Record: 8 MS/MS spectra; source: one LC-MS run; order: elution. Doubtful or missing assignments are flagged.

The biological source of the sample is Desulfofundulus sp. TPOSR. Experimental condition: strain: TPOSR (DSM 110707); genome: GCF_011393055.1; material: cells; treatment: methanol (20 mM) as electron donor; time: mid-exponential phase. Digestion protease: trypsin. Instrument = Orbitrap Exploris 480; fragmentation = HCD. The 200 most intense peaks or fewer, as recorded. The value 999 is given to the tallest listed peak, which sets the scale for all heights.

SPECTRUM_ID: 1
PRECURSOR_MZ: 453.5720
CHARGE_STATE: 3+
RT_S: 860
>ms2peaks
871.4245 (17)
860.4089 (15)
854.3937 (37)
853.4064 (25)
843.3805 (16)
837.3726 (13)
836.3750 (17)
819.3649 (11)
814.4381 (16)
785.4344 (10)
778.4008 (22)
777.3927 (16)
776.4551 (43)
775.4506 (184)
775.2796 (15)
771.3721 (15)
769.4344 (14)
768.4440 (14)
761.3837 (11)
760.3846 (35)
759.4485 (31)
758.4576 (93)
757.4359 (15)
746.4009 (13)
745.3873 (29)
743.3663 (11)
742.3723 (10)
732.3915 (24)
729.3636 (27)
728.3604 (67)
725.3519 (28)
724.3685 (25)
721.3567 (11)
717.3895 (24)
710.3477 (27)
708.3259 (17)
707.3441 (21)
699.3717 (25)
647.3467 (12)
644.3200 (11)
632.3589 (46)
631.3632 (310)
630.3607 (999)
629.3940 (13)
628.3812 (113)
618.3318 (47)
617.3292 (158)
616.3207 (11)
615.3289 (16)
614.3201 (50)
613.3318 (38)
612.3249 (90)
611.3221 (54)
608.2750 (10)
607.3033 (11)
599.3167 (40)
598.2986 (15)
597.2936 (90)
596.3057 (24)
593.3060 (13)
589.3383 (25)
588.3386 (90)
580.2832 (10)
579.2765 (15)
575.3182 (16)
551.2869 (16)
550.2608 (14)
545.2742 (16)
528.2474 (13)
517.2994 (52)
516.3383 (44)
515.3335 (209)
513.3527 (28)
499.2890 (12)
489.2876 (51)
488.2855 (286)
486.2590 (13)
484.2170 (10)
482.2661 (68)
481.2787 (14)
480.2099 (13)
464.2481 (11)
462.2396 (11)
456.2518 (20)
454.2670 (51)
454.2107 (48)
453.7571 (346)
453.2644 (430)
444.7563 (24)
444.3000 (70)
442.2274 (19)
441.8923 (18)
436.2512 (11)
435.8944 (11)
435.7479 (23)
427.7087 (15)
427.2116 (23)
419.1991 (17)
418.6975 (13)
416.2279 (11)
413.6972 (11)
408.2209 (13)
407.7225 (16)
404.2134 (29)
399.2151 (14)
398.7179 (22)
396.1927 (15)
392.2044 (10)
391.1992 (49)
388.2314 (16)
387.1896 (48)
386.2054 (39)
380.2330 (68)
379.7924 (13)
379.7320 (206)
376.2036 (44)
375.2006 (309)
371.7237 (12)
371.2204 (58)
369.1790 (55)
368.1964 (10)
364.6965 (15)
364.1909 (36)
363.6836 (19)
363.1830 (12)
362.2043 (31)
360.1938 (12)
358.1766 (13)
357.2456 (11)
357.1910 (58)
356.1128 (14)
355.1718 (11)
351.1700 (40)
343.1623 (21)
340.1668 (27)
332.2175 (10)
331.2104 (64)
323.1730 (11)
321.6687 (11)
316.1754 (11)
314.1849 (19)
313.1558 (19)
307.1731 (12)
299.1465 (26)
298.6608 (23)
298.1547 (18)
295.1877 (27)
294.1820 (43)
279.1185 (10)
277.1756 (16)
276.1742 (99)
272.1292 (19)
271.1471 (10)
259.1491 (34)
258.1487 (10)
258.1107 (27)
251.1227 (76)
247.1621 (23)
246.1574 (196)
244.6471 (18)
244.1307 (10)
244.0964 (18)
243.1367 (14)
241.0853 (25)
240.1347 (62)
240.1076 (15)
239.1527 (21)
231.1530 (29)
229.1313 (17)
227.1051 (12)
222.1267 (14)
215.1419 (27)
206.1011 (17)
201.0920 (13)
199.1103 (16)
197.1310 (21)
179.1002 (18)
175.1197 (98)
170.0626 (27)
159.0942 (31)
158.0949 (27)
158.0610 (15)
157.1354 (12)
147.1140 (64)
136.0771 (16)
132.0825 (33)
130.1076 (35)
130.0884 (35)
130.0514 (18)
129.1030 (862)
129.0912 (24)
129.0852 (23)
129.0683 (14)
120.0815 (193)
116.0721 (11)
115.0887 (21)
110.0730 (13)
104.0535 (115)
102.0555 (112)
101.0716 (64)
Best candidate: WKTEPEAIQEK
Conf.: 90%
Alternative assignments: none
Modifications: none | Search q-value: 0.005
Fragment annotation: 147.1140 [y(1)], 404.2134 [y(3)], 517.2994 [y(4)], 259.1491 [y(4) 2+], 588.3386 [y(5)], 717.3895 [y(6)], 814.4381 [y(7)], 407.7225 [y(7) 2+], 158.0949 [b(2) 2+], 416.2279 [b(3)], 545.2742 [b(4)], 321.6687 [b(5) 2+], 771.3721 [b(6)], 129.1030 [y(1)-H2O], 130.0884 [y(1)-NH3], 258.1487 [y(2)-H2O], 386.2054 [y(3)-H2O], 387.1896 [y(3)-NH3], 499.2890 [y(4)-H2O], 699.3717 [y(6)-H2O], 398.7179 [y(7)-H2O 2+], 298.1547 [b(2)-NH3], 528.2474 [b(4)-NH3], 313.1558 [b(5)-NH3 2+], 388.2314 [a(3)], 101.0716 [imm(Q)], 102.0555 [imm(E)], 159.0942 [imm(W)], 130.1076 [y(1)-H2O M+1], 408.2209 [y(7) 2+ M+1], 589.3383 [y(5) M+1]

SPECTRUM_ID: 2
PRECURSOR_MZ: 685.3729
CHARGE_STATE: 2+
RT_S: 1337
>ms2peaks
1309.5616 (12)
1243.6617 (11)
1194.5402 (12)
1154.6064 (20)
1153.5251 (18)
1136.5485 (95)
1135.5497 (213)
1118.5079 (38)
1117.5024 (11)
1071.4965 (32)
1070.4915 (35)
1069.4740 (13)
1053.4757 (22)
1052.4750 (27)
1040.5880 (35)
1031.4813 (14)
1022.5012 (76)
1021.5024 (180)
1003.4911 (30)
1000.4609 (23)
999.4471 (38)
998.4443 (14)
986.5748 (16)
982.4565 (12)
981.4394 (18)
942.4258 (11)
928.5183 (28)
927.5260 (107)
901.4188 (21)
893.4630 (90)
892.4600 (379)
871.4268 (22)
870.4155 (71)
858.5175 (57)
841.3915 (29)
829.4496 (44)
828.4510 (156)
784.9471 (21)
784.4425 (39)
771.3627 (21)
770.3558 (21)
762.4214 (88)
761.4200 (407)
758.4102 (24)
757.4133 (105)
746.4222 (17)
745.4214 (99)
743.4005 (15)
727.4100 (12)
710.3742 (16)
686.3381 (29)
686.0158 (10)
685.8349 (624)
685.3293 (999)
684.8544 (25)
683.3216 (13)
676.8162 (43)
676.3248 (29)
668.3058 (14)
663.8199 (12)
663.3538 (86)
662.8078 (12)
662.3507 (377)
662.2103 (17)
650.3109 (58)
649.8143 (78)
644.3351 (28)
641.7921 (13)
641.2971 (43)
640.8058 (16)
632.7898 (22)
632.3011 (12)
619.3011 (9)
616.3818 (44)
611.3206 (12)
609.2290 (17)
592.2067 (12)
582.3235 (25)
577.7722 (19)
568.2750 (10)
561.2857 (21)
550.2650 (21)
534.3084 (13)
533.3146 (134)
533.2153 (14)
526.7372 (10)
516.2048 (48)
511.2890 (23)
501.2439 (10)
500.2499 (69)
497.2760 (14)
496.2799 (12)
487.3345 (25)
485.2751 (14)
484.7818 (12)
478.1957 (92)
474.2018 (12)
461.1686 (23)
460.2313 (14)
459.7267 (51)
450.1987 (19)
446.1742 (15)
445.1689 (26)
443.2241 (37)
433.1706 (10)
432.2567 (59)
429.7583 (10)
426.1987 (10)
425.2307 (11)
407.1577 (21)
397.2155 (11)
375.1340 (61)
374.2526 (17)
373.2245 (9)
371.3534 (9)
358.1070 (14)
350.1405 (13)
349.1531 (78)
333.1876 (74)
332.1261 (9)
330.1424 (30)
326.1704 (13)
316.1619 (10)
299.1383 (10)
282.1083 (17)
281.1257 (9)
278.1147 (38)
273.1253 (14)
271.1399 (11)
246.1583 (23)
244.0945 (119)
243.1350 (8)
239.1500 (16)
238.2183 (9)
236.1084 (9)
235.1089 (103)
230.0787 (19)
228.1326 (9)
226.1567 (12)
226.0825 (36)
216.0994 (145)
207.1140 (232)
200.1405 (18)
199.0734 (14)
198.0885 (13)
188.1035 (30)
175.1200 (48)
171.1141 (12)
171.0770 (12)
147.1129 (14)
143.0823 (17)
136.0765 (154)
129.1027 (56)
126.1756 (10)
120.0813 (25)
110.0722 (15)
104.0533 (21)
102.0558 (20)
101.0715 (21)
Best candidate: NTNLVAPVEVGEK
Conf.: 70%
Alternative assignments: none
Fragment annotation: 147.1129 [y(1)], 561.2857 [y(5)], 757.4133 [y(7)], 828.4510 [y(8)], 927.5260 [y(9)], 1040.5880 [y(10)], 216.0994 [b(2)], 330.1424 [b(3)], 443.2241 [b(4)], 710.3742 [b(7)], 129.1027 [y(1)-H2O], 198.0885 [b(2)-H2O], 199.0734 [b(2)-NH3], 426.1987 [b(4)-NH3], 188.1035 [a(2)], 102.0558 [imm(E)], 758.4102 [y(7) M+1], 829.4496 [y(8) M+1]

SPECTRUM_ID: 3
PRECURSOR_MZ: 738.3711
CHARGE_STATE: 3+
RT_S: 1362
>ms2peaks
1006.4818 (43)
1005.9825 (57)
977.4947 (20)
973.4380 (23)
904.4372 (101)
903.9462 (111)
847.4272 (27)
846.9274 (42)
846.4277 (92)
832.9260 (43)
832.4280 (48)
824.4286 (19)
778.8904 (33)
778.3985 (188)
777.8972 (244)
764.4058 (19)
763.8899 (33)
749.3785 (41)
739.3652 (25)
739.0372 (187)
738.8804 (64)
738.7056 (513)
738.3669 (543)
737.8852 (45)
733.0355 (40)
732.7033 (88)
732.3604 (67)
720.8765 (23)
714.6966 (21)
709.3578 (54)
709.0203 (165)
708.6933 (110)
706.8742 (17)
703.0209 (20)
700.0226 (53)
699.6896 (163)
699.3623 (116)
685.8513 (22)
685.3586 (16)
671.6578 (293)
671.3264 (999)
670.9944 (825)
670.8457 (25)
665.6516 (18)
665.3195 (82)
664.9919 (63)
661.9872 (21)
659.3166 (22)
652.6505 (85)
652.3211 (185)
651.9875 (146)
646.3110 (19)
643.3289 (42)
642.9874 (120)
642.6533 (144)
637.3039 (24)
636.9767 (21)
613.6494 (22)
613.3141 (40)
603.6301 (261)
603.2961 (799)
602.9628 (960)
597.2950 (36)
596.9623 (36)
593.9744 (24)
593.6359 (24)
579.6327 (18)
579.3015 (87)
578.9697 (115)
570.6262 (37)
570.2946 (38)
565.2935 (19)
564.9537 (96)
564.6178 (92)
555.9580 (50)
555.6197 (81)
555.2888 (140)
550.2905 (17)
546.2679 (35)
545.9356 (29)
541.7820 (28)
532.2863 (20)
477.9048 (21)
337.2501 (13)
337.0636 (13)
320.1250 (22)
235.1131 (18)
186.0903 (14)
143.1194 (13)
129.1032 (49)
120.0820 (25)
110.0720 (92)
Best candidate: FLDRPREGQAAAGAGGHDFGLA
Conf.: 90%
Alternative assignments: none
Modifications: none | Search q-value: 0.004
Fragment annotation: 659.3166 [y(6)], 613.3141 [y(19) 3+], 532.2863 [b(4)], 550.2905 [b(9) 2+], 685.3586 [b(13) 2+], 720.8765 [b(14) 2+], 749.3785 [b(15) 2+], 777.8972 [b(16) 2+], 846.4277 [b(17) 2+], 903.9462 [b(18) 2+], 977.4947 [b(19) 2+], 1005.9825 [b(20) 2+], 541.7820 [b(9)-NH3 2+], 732.3604 [precursor-H2O 3+], 738.3669 [precursor 3+], 110.0720 [imm(H)], 120.0820 [imm(F)], 613.6494 [y(19) 3+ M+1], 738.7056 [precursor 3+ M+1], 739.0372 [precursor 3+ M+2], 739.3652 [precursor 3+ M+3], 778.3985 [b(16) 2+ M+1], 846.9274 [b(17) 2+ M+1], 847.4272 [b(17) 2+ M+2], 1006.4818 [b(20) 2+ M+1]

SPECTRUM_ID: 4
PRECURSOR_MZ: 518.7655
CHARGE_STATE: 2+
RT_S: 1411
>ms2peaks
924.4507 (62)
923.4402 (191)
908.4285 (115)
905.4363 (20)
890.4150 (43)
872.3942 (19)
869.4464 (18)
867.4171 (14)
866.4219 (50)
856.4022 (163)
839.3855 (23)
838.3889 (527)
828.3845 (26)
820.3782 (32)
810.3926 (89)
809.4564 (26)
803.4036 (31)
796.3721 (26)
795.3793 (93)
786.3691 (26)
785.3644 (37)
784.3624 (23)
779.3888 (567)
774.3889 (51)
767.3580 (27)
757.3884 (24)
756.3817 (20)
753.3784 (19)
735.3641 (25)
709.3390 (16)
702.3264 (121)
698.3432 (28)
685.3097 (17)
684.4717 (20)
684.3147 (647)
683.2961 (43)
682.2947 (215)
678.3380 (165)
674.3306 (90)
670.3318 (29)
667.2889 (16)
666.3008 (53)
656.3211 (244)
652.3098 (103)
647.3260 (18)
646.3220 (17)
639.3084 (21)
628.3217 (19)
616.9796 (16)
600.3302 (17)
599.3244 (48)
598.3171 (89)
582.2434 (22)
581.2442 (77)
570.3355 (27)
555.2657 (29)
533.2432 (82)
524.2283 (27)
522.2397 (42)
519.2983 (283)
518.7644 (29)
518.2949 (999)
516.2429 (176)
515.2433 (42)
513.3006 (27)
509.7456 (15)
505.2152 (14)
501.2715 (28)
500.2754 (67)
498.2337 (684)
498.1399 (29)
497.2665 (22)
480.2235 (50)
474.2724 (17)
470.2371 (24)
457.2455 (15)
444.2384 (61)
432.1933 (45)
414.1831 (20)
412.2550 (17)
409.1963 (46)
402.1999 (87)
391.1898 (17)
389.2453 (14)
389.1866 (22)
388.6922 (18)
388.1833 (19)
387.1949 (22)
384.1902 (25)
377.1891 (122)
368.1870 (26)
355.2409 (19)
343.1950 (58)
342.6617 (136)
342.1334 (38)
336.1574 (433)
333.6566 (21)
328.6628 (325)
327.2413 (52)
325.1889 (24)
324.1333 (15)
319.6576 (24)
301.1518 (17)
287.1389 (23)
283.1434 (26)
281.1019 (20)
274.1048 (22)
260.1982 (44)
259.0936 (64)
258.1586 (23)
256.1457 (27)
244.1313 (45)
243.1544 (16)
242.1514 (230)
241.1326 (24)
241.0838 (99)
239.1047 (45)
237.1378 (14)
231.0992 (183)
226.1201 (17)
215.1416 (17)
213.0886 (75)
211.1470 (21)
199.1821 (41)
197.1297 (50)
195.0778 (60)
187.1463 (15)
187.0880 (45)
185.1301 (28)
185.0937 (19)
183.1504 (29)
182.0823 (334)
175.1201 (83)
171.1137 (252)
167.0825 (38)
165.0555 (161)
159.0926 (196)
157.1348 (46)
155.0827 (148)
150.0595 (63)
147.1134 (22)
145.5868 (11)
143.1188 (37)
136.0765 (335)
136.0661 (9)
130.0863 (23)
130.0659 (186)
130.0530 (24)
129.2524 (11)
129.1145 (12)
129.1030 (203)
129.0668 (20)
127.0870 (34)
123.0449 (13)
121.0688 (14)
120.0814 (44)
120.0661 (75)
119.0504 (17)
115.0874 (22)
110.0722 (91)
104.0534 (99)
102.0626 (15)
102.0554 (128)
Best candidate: IGALTGDKMM
Conf.: 90%
Alternative assignments: none
Modifications: none | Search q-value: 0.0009
Fragment annotation: 150.0595 [y(1)], 281.1019 [y(2)], 409.1963 [y(3)], 524.2283 [y(4)], 581.2442 [y(5)], 682.2947 [y(6)], 795.3793 [y(7)], 866.4219 [y(8)], 923.4402 [y(9)], 171.1137 [b(2)], 242.1514 [b(3)], 355.2409 [b(4)], 513.3006 [b(6)], 444.2384 [b(9) 2+], 389.1866 [y(7)-H2O 2+], 905.4363 [y(9)-H2O], 143.1188 [a(2)], 327.2413 [a(4)], 518.7644 [precursor 2+], 104.0534 [imm(M)], 243.1544 [b(3) M+1], 582.2434 [y(5) M+1], 683.2961 [y(6) M+1], 924.4507 [y(9) M+1]

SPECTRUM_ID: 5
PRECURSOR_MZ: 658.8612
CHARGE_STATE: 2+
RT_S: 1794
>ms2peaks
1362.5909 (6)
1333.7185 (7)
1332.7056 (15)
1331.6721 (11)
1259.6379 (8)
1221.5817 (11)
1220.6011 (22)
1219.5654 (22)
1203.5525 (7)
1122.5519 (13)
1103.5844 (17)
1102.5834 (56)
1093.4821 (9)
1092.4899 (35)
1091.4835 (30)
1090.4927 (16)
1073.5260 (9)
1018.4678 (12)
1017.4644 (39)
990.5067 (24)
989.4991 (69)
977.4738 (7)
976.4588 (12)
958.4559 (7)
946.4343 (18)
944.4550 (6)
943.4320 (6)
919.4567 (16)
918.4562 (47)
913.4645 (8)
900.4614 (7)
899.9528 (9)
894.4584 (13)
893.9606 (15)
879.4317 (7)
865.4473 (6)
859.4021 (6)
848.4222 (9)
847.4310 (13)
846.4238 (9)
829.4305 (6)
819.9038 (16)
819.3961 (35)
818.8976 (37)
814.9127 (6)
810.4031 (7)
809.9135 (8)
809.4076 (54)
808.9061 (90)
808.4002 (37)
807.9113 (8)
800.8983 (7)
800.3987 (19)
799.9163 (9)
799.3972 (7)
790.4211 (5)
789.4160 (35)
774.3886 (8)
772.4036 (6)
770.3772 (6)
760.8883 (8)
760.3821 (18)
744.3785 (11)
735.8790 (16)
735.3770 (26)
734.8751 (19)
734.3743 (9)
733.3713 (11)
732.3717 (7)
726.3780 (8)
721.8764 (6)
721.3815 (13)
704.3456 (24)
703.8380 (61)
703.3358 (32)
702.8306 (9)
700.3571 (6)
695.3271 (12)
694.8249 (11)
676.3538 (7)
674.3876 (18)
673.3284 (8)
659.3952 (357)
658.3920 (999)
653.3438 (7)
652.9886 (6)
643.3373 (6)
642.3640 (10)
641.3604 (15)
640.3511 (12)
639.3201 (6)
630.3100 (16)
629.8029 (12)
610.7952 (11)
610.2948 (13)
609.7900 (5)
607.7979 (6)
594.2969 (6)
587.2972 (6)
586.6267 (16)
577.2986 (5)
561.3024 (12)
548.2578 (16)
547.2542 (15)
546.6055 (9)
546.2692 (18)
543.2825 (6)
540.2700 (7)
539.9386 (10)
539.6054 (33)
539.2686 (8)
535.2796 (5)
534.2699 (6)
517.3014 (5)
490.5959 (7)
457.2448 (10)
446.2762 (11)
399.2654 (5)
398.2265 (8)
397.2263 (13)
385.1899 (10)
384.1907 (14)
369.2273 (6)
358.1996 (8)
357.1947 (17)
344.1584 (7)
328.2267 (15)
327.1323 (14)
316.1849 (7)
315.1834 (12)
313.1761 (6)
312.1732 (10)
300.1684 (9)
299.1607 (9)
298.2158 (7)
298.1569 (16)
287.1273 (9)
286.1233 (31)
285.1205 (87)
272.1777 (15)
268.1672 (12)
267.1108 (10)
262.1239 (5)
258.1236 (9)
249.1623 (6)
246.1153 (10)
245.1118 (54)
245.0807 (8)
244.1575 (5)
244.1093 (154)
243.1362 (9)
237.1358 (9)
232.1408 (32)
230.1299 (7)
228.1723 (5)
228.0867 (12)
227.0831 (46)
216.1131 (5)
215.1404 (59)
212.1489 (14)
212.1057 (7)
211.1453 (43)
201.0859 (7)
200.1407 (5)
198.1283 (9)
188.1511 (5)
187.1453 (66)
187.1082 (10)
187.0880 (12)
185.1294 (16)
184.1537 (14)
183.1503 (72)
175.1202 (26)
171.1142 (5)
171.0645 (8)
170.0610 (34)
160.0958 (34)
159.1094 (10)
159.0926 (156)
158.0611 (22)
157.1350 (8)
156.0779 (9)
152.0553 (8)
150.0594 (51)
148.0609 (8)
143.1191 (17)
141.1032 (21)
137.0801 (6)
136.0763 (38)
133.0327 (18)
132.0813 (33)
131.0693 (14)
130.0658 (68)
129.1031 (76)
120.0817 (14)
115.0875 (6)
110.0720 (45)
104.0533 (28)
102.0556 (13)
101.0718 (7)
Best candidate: TLLAEDLDTAVR
Conf.: 99%
Alternative assignments: none
Modifications: none | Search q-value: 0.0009
Fragment annotation: 175.1202 [y(1)], 446.2762 [y(4)], 561.3024 [y(5)], 674.3876 [y(6)], 789.4160 [y(7)], 918.4562 [y(8)], 989.4991 [y(9)], 1102.5834 [y(10)], 215.1404 [b(2)], 328.2267 [b(3)], 399.2654 [b(4)], 643.3373 [b(6)], 187.1453 [a(2)], 102.0556 [imm(E)], 188.1511 [a(2) M+1], 790.4211 [y(7) M+1], 919.4567 [y(8) M+1], 990.5067 [y(9) M+1], 1103.5844 [y(10) M+1]

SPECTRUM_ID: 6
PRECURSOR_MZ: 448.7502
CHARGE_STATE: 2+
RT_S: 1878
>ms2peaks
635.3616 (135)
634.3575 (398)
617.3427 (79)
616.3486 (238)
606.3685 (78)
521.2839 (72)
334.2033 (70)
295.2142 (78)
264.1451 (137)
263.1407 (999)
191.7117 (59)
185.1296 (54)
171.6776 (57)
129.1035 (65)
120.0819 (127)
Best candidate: KAIFSSPF
Conf.: 55%
Alternative assignments: none
Fragment annotation: 263.1407 [y(2)], 634.3575 [b(6)], 295.2142 [b(3)-H2O], 616.3486 [b(6)-H2O], 185.1296 [internal AI], 120.0819 [imm(F)], 264.1451 [y(2) M+1], 635.3616 [b(6) M+1]

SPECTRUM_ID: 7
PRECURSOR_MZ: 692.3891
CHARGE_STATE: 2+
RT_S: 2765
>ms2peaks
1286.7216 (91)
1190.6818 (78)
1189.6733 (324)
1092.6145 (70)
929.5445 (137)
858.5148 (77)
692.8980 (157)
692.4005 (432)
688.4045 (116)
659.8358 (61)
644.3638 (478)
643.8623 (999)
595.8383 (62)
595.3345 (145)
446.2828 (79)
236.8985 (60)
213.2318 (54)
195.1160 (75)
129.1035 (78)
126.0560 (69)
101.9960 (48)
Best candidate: PPPYAGILEGITR
Conf.: 99%
Alternative assignments: none
Modifications: none | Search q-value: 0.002
Fragment annotation: 446.2828 [y(4)], 688.4045 [y(6)], 858.5148 [y(8)], 929.5445 [y(9)], 1092.6145 [y(10)], 1189.6733 [y(11)], 595.3345 [y(11) 2+], 1286.7216 [y(12)], 643.8623 [y(12) 2+], 195.1160 [b(2)], 595.8383 [y(11) 2+ M+1], 644.3638 [y(12) 2+ M+1], 1190.6818 [y(11) M+1]

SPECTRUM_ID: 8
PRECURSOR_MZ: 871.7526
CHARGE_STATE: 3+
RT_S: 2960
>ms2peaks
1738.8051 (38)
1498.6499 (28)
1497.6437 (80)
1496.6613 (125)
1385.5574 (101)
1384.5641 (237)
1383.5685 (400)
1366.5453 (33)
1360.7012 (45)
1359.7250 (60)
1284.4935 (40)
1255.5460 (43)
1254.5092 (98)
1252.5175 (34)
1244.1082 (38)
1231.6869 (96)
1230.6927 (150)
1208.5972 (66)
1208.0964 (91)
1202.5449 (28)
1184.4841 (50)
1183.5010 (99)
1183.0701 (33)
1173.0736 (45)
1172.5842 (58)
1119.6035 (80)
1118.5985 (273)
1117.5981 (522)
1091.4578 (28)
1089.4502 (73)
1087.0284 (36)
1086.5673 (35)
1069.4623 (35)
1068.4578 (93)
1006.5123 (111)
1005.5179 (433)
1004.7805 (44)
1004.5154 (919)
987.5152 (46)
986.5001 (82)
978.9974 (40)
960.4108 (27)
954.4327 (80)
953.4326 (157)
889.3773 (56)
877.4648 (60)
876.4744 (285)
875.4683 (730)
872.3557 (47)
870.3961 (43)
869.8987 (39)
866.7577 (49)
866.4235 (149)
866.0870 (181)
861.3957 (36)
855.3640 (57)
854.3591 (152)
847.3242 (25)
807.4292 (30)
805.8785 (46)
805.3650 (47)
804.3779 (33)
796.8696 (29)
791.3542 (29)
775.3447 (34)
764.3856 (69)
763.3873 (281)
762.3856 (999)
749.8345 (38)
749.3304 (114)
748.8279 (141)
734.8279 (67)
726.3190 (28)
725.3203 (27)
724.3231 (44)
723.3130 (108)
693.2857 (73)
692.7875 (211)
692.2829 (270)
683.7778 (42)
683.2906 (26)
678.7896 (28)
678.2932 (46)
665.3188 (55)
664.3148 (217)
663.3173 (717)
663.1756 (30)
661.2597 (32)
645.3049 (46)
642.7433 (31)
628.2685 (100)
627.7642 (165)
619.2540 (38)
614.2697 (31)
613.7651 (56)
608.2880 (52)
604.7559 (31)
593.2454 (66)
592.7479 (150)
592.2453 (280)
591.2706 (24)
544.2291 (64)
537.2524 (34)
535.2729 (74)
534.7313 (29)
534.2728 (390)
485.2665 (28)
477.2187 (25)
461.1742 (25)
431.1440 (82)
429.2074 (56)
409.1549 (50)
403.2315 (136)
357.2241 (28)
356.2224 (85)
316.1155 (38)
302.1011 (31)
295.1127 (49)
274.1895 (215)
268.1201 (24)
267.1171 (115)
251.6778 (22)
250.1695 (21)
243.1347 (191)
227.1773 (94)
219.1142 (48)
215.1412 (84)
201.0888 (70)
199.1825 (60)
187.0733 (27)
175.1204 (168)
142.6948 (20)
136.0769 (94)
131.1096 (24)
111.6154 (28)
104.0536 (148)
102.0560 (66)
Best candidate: YMNKADMVDDAELLELVEMEVR
Conf.: 99%
Alternative assignments: none
Modifications: none | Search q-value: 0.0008
Fragment annotation: 175.1204 [y(1)], 274.1895 [y(2)], 403.2315 [y(3)], 534.2728 [y(4)], 663.3173 [y(5)], 762.3856 [y(6)], 875.4683 [y(7)], 1004.5154 [y(8)], 1117.5981 [y(9)], 1230.6927 [y(10)], 1359.7250 [y(11)], 295.1127 [b(2)], 409.1549 [b(3)], 537.2524 [b(4)], 608.2880 [b(5)], 723.3130 [b(6)], 854.3591 [b(7)], 953.4326 [b(8)], 477.2187 [b(8) 2+], 1068.4578 [b(9)], 534.7313 [b(9) 2+], 592.2453 [b(10) 2+], 1254.5092 [b(11)], 627.7642 [b(11) 2+], 1383.5685 [b(12)], 692.2829 [b(12) 2+], 1496.6613 [b(13)], 748.8279 [b(13) 2+], 805.3650 [b(14) 2+], 869.8987 [b(15) 2+], 645.3049 [y(5)-H2O], 986.5001 [y(8)-H2O], 591.2706 [b(5)-NH3], 619.2540 [b(11)-NH3 2+], 1366.5453 [b(12)-NH3], 683.2906 [b(12)-H2O 2+], 683.7778 [b(12)-NH3 2+], 267.1171 [a(2)], 866.0870 [precursor-NH3 3+], 187.0733 [internal AD], 199.1825 [internal LL-CO], 201.0888 [internal AE], 215.1412 [internal EL-CO], 227.1773 [internal LL], 243.1347 [internal EL], 302.1011 [internal DDA], 316.1155 [internal DAE], 356.2224 [internal ELL], 431.1440 [internal DDAE], 461.1742 [internal DMVD], 485.2665 [internal ELLE], 102.0560 [imm(E)], 104.0536 [imm(M)], 136.0769 [imm(Y)], 268.1201 [a(2) M+1], 357.2241 [internal ELL M+1], 535.2729 [y(4) M+1], 592.7479 [b(10) 2+ M+1], 593.2454 [b(10) 2+ M+2], 628.2685 [b(11) 2+ M+1], 664.3148 [y(5) M+1], 665.3188 [y(5) M+2], 692.7875 [b(12) 2+ M+1], 693.2857 [b(12) 2+ M+2], 724.3231 [b(6) M+1], 725.3203 [b(6) M+2], 749.3304 [b(13) 2+ M+1], 749.8345 [b(13) 2+ M+2], 763.3873 [y(6) M+1], 764.3856 [y(6) M+2], 855.3640 [b(7) M+1], 866.4235 [precursor-NH3 3+ M+1], 866.7577 [precursor-NH3 3+ M+2], 870.3961 [b(15) 2+ M+1], 876.4744 [y(7) M+1], 954.4327 [b(8) M+1], 1005.5179 [y(8) M+1], 1006.5123 [y(8) M+2], 1069.4623 [b(9) M+1], 1118.5985 [y(9) M+1], 1119.6035 [y(9) M+2], 1231.6869 [y(10) M+1], 1384.5641 [b(12) M+1], 1385.5574 [b(12) M+2]